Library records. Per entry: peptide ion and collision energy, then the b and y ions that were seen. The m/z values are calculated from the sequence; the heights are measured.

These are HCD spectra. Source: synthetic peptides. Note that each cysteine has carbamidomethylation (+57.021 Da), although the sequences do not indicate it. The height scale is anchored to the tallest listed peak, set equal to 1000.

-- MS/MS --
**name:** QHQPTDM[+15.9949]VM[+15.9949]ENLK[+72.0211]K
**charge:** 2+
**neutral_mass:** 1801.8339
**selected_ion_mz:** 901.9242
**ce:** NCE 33
(347.229, 1000) [y2]
(1343.536, 498) [b11]
(1456.620, 297) [b12]
(1229.493, 262) [b10]
(147.113, 234) [y1]
(1100.450, 163) [b9]
(574.356, 114) [y4]
(460.313, 107) [y3]
(703.398, 69) [y5]
(266.125, 48) [b2]
(1656.736, 31) [b13]

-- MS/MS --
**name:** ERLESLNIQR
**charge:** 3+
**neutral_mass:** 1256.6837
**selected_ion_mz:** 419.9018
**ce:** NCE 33
(530.305, 1000) [y4]
(615.310, 873) [b5]
(175.119, 680) [y1]
(303.178, 501) [y2]
(286.151, 461) [b2]
(528.278, 451) [b4]
(416.262, 441) [y3]
(728.394, 183) [b6]
(842.437, 168) [b7]
(399.235, 131) [b3]
(643.389, 53) [y5]
(730.421, 30) [y6]
(208.634, 18) [y3++]

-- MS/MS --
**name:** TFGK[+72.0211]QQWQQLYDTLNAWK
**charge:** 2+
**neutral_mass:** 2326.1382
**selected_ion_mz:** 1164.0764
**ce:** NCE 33
(518.272, 1000) [y4]
(333.192, 889) [y2]
(1010.494, 847) [y8]
(732.404, 759) [y6]
(847.420, 722) [y13++]
(847.431, 722) [y7]
(404.229, 668) [y3]
(1011.508, 653) [y15++]
(249.123, 635) [b2]
(1123.578, 570) [y9]
(506.261, 569) [b4]
(631.356, 442) [y5]
(147.113, 358) [y1]
(1251.637, 265) [y10]
(1379.695, 264) [y11]
(1565.775, 258) [y12]
(762.378, 254) [b6]
(634.320, 203) [b5]
(306.145, 169) [b3]
(948.457, 165) [b7]
(1317.659, 144) [b10]
(1076.516, 111) [b8]
(1204.575, 83) [b9]